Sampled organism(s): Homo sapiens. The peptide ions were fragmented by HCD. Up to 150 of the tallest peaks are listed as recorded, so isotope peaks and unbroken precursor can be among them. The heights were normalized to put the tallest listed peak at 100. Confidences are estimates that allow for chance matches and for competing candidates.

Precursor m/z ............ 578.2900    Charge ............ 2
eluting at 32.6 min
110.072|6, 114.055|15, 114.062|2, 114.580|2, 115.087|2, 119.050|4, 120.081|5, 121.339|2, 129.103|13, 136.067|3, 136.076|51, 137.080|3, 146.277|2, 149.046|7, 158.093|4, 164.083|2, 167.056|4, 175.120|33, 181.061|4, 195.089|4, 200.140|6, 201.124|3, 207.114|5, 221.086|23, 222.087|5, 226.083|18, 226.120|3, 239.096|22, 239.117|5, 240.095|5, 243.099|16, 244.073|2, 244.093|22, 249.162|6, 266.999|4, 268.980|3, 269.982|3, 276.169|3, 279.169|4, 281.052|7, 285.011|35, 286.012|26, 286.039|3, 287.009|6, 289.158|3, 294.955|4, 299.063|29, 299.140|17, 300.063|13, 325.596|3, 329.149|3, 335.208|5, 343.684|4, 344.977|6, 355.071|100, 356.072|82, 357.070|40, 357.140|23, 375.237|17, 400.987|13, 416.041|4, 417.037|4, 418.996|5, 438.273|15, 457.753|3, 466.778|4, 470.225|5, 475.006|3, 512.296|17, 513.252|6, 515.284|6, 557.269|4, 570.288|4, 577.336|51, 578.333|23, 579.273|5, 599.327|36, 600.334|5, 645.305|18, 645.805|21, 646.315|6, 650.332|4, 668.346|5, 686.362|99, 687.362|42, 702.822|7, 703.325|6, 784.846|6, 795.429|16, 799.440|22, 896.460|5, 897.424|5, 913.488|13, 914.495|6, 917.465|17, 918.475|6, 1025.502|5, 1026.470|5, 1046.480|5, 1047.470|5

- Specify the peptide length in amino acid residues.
  10 amino acid residues.

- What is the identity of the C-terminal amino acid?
  R, arginine.

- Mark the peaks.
  175.120 (y1) | 375.237 (y3) | 512.296 (y4) | 599.327 (y5) | 686.362 (y6) | 343.684 (y6^2) | 799.440 (y7) | 913.488 (y8) | 114.055 (b1) | 243.099 (b2) | 357.140 (b3) | 470.225 (b4) | 158.093 (y1-NH3) | 668.346 (y6-H2O) | 896.460 (y8-NH3) | 1025.502 (y9-NH3) | 513.252 (y9-NH3^2) | 329.149 (a3) | 110.072 (immonium H) | 600.334 (y5 isotope) | 687.362 (y6 isotope) | 914.495 (y8 isotope)

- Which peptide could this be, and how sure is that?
  1. (ac)-AENLSSHSLR (0.90)

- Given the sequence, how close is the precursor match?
  The calculated value is m/z 578.2913, and the resulting error is -2.2 ppm.